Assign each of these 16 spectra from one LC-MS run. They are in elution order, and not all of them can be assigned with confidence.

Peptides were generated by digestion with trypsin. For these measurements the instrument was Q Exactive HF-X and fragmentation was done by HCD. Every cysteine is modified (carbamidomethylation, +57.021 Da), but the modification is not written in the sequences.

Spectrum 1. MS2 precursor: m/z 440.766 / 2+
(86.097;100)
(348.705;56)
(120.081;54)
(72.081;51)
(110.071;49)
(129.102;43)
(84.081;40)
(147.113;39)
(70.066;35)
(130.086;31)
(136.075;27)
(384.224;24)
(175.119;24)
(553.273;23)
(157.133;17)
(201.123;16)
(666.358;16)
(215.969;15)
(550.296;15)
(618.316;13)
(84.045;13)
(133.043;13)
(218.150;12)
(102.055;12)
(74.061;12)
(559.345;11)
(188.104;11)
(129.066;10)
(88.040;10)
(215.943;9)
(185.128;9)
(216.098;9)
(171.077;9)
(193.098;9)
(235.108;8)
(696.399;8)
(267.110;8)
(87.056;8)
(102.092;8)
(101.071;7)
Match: IAHEVLAK
Probability correct: 0.95
Ions assigned: 72.081 is immonium V, 84.045 is immonium E-H2O, 84.081 is immonium K-NH3, 86.097 is immonium L/I, 102.055 is immonium E, 110.071 is immonium H, 129.102 is y1-H2O, 130.086 is y1-NH3, 147.113 is y1, 157.133 is a2, 185.128 is b2, 201.123 is y2-NH3, 218.150 is y2, 267.110 is internal-HE, 348.705 is y6^2, 384.224 is y7^2, 550.296 is b5, 559.345 is y5, 696.399 is y6

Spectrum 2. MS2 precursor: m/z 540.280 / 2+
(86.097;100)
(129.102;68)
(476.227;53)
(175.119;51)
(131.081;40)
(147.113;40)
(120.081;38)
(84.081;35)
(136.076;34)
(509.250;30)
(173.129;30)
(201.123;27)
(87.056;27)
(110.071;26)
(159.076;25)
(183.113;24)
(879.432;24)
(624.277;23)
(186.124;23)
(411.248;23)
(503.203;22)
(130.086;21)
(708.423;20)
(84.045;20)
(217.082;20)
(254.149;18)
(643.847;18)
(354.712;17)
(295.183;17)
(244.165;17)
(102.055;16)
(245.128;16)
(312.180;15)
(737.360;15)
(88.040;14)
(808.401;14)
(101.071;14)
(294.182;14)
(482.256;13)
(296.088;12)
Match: VTAAIDYGNR
Probability correct: 0.95
Ions assigned: 86.097 is immonium L/I, 87.056 is immonium N, 88.040 is immonium D, 136.076 is immonium Y, 173.129 is a2, 175.119 is y1, 183.113 is b2-H2O, 201.123 is b2, 244.165 is a3, 254.149 is b3-H2O, 509.250 is y4, 624.277 is y5, 737.360 is y6, 808.401 is y7, 879.432 is y8

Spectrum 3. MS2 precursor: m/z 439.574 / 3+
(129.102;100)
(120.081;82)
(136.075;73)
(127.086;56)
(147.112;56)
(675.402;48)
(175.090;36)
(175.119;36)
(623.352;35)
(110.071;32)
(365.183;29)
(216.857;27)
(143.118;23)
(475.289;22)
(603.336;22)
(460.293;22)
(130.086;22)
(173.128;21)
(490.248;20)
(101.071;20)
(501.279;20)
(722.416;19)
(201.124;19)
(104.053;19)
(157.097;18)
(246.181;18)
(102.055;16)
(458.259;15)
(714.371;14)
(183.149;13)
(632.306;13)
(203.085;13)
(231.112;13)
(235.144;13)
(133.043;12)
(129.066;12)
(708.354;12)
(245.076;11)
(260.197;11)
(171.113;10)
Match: KSLEQQLDEVK
Probability correct: 0.95
Ions assigned: 101.071 is immonium Q, 102.055 is immonium E, 129.102 is y1-H2O, 130.086 is y1-NH3, 147.112 is y1, 246.181 is y2, 458.259 is b4, 490.248 is y4, 603.336 is y5, 714.371 is b6

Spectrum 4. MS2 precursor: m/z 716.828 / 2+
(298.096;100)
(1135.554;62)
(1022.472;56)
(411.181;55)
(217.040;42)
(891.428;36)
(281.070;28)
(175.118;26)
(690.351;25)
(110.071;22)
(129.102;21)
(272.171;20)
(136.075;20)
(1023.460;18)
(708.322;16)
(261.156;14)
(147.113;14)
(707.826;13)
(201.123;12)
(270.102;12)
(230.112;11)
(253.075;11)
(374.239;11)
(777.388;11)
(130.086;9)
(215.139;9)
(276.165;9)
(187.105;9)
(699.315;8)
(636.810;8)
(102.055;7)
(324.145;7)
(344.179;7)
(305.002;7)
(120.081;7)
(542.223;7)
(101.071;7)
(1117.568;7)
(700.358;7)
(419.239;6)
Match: unassigned

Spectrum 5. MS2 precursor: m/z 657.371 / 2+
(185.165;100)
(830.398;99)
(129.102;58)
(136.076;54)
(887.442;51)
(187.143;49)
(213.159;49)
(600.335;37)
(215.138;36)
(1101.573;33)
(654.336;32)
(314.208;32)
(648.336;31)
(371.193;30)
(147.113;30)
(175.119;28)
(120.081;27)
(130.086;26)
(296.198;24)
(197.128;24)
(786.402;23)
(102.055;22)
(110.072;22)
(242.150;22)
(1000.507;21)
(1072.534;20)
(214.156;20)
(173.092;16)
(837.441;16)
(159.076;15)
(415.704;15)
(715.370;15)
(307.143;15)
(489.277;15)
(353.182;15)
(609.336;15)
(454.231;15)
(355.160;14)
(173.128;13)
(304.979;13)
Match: VITITGEPEQVK
Probability correct: 0.95
Ions assigned: 102.055 is immonium E, 129.102 is y1-H2O, 130.086 is y1-NH3, 147.113 is y1, 185.165 is a2, 213.159 is b2, 296.198 is b3-H2O, 314.208 is b3, 355.160 is internal-PEQ, 454.231 is internal-PEQV, 600.335 is y5, 786.402 is y7, 887.442 is y8, 1101.573 is y10

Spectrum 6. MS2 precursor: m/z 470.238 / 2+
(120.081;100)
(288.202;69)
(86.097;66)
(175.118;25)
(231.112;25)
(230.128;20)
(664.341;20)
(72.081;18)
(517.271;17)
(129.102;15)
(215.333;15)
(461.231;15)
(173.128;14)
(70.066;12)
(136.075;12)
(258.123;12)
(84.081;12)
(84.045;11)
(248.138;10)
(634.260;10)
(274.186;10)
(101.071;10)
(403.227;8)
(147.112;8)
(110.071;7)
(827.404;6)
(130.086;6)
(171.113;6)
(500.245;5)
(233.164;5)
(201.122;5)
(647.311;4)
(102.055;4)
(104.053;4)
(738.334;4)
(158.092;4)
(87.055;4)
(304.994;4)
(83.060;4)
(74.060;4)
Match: QFFNDIR
Probability correct: 0.95
Ions assigned: 84.045 is immonium Q-NH3, 86.097 is immonium L/I, 87.055 is immonium N, 101.071 is a1, 120.081 is immonium F, 158.092 is y1-NH3, 175.118 is y1, 248.138 is a2, 258.123 is b2-H2O, 288.202 is y2, 403.227 is y3, 461.231 is p-H2O^2, 500.245 is y4-NH3, 517.271 is y4, 634.260 is b5-H2O, 647.311 is y5-NH3, 664.341 is y5

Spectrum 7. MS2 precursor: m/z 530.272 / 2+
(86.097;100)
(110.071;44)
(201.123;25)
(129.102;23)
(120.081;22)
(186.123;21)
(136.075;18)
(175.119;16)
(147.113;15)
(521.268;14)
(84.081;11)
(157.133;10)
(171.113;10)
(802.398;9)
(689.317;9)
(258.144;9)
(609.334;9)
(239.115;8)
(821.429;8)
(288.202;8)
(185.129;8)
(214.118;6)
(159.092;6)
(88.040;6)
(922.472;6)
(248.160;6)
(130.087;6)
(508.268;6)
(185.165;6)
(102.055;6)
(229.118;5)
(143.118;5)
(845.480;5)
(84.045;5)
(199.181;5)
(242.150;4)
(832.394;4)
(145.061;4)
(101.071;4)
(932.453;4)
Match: SGLLDYYTK
Probability correct: 0.85
Also possible: another sequence or form, probability 0.15
Ions assigned: 84.081 is immonium K-NH3, 86.097 is immonium L/I, 88.040 is immonium D, 129.102 is y1-H2O, 130.087 is y1-NH3, 136.075 is immonium Y, 145.061 is b2, 147.113 is y1, 248.160 is y2, 258.144 is b3, 521.268 is p-H2O^2, 689.317 is y5, 802.398 is y6

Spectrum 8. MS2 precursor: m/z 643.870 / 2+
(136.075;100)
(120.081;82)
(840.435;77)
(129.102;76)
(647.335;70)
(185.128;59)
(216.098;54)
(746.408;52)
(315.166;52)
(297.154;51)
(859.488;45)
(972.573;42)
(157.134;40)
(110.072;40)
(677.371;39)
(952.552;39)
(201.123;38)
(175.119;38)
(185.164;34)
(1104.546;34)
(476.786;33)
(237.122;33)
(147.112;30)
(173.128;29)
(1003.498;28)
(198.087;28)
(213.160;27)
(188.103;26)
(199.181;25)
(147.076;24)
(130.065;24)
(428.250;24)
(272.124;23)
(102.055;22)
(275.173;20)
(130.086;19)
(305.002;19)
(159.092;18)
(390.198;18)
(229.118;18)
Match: NTVLLVGLSDAGK
Probability correct: 0.99
Ions assigned: 129.102 is y1-H2O, 130.086 is y1-NH3, 147.112 is y1, 188.103 is a2, 198.087 is b2-H2O, 216.098 is b2, 275.173 is y3, 297.154 is b3-H2O, 315.166 is b3, 390.198 is y4, 428.250 is b4, 647.335 is y7, 746.408 is y8, 859.488 is y9, 972.573 is y10

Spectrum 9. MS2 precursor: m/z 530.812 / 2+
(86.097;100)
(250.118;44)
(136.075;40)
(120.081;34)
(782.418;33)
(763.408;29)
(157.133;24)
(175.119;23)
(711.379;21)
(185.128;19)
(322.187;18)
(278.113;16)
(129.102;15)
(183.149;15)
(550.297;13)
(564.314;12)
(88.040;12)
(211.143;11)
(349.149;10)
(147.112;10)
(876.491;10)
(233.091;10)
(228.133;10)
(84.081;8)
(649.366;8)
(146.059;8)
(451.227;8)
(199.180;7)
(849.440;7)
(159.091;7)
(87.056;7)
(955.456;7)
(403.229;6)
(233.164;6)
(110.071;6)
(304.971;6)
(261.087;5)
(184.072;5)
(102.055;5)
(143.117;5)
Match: ALINVFVER
Probability correct: 0.95
Ions assigned: 86.097 is immonium L/I, 87.056 is immonium N, 102.055 is immonium E, 120.081 is immonium F, 157.133 is a2, 175.119 is y1, 185.128 is b2, 228.133 is internal-IN, 403.229 is y3, 550.297 is y4, 649.366 is y5, 763.408 is y6, 876.491 is y7

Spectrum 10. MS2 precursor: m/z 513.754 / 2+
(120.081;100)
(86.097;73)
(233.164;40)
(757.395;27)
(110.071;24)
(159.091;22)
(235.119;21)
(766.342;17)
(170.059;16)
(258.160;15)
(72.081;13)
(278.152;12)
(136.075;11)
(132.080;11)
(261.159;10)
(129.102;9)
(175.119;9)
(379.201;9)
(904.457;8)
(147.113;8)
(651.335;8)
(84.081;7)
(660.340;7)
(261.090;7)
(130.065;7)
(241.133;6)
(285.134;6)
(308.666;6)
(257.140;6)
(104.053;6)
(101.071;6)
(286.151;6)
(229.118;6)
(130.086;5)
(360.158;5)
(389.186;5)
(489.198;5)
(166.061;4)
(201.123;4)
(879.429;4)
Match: FLDLMEMK
Probability correct: 0.70
Also possible: another sequence or form, probability 0.30
Ions assigned: 84.081 is immonium K-NH3, 86.097 is immonium L/I, 104.053 is immonium M, 120.081 is immonium F, 129.102 is y1-H2O, 130.086 is y1-NH3, 147.113 is y1, 201.123 is internal-LD-CO, 229.118 is internal-LD, 233.164 is a2, 261.090 is internal-ME, 261.159 is b2, 278.152 is y2, 360.158 is internal-DLM, 389.186 is y3-H2O, 489.198 is internal-DLME, 766.342 is y6, 879.429 is y7

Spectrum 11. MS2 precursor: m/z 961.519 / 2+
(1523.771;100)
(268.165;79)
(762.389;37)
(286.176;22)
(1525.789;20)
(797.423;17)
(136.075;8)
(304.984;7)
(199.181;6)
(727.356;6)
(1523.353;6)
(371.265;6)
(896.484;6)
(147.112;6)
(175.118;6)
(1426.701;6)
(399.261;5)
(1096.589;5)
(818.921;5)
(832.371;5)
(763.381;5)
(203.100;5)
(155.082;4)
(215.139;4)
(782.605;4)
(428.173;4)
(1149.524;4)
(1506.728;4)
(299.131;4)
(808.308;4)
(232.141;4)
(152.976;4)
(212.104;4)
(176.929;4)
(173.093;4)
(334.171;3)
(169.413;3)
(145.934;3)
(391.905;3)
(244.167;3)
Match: ATLIPGGSESLVYTTISGR
Probability correct: 0.99
Ions assigned: 136.075 is immonium Y, 155.082 is b2-H2O, 173.093 is b2, 175.118 is y1, 212.104 is internal-PGG, 215.139 is internal-TL, 232.141 is y2, 268.165 is b3-H2O, 286.176 is b3, 371.265 is a4, 399.261 is b4, 762.389 is y15^2, 797.423 is y7, 818.921 is y16^2, 896.484 is y8, 1096.589 is y10, 1426.701 is y14, 1506.728 is y15-NH3, 1523.771 is y15

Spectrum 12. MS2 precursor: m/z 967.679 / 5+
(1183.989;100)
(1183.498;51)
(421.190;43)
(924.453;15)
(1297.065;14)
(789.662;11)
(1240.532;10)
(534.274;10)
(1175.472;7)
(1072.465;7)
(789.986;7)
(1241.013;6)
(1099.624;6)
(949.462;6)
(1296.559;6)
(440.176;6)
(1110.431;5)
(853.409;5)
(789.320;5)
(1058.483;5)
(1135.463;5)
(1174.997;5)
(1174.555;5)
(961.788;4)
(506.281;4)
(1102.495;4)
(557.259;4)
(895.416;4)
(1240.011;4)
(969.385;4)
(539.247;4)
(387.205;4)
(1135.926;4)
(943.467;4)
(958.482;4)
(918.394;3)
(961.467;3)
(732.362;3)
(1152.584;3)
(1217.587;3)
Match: unknown

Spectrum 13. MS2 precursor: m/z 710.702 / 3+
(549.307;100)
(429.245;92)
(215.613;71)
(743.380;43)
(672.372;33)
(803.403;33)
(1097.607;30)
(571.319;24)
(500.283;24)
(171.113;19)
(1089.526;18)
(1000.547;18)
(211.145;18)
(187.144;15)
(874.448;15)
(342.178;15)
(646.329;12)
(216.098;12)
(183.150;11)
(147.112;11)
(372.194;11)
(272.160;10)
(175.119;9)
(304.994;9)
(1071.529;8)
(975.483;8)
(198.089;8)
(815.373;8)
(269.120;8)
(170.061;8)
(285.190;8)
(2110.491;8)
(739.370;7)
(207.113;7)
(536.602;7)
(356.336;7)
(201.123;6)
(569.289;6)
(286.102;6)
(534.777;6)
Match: AVTDSINNLLNTAMTAAPGQK
Probability correct: 0.99
Ions assigned: 147.112 is y1, 171.113 is b2, 272.160 is b3, 342.178 is internal-INN, 429.245 is y4, 500.283 is y5, 569.289 is b6-H2O, 571.319 is y6, 672.372 is y7, 803.403 is y8, 874.448 is y9, 975.483 is y10, 1071.529 is y11-H2O, 1089.526 is y11

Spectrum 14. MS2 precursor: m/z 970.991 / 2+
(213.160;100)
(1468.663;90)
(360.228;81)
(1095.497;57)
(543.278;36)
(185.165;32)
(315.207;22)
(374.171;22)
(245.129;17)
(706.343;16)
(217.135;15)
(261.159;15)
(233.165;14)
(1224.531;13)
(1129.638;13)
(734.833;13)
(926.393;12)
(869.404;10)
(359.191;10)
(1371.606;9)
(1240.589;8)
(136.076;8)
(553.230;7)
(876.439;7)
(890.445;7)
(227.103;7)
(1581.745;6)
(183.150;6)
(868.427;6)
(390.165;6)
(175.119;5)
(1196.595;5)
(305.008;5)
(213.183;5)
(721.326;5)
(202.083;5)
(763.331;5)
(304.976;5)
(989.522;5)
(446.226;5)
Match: no reliable match

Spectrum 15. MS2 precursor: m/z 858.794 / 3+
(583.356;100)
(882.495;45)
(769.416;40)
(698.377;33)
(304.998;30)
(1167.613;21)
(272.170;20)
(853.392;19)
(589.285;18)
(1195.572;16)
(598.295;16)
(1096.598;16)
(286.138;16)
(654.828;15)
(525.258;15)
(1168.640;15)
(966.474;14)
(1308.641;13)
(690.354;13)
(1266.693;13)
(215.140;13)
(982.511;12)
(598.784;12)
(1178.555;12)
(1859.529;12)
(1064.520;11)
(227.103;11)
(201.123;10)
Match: IMHEVNELTQIVADVIADPTLPR
Probability correct: 0.90
Ions assigned: 215.140 is internal-LT, 272.170 is y2, 286.138 is internal-VAD, 525.258 is b9-H2O^2, 583.356 is y5, 589.285 is b10-H2O^2, 598.295 is b10^2, 654.828 is b11^2, 698.377 is y6, 769.416 is y7, 853.392 is b7, 882.495 is y8, 966.474 is b8, 1096.598 is y10, 1167.613 is y11, 1178.555 is b10-NH3, 1195.572 is b10, 1266.693 is y12, 1308.641 is b11

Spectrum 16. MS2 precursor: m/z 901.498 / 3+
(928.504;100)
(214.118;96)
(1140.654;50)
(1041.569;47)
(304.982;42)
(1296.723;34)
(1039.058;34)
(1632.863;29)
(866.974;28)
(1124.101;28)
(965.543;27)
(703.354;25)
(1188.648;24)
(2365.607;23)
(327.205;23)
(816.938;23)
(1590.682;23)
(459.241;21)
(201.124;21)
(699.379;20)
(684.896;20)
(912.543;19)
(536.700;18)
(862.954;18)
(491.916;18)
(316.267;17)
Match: VNLEGIFQAVYTAGVVLPKPVATCR
Probability correct: 0.85
Also possible: another sequence or form, probability 0.15
Ions assigned: 214.118 is b2, 327.205 is b3, 703.354 is y6, 928.504 is y8, 965.543 is y18^2, 1039.058 is y19^2, 1041.569 is y9, 1124.101 is y21^2, 1140.654 is y10, 1188.648 is y22^2, 1296.723 is y12